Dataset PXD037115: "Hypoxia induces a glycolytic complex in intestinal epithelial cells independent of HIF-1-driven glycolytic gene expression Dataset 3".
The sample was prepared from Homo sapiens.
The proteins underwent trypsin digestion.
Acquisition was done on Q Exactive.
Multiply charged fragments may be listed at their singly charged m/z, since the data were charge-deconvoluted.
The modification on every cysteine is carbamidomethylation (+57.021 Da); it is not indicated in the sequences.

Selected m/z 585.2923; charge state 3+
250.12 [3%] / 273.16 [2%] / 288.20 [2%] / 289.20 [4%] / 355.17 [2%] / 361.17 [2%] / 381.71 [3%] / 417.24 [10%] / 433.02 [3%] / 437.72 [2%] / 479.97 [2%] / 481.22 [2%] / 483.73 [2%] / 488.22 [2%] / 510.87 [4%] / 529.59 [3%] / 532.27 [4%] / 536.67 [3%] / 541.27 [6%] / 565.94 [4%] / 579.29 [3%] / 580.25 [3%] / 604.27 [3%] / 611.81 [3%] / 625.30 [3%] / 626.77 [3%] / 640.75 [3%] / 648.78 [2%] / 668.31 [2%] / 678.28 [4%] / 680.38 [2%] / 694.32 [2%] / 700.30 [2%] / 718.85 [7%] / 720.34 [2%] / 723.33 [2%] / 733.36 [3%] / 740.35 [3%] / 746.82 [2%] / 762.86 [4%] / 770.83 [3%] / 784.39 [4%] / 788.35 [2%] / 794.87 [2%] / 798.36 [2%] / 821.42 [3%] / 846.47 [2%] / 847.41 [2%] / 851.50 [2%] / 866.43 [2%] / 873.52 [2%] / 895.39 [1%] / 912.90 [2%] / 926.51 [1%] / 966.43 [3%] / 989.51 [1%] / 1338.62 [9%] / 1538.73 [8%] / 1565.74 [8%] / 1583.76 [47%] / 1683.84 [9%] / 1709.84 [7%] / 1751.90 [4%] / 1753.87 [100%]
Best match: unidentified